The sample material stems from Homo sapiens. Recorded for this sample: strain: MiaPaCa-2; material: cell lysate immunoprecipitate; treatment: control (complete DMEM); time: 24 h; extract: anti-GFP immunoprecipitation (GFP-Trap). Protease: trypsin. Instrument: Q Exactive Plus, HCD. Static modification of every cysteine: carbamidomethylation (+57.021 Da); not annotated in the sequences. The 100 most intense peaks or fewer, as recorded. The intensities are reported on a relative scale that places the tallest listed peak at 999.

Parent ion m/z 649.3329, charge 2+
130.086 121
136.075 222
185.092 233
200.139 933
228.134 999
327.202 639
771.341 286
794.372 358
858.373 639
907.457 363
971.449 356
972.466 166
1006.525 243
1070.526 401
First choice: NIVLSGGSTM[+15.9949]FR - high
PTMs: oxidation on M10; Formula: C55H92N16O18S; Mass error: +1.3 ppm; Bonds covered: 4 of 11; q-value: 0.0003; Measured neutral mass: 1296.651 Da; Residues the ladder does not order: N1-I2, G6-R12
Marked peaks: 771.341 = y7, 858.373 = y8, 971.449 = y9, 1070.526 = y10, 228.134 = b2, 327.202 = b3, 794.372 = y8-CH4SO, 907.457 = y9-CH4SO, 1006.525 = y10-CH4SO, 200.139 = a2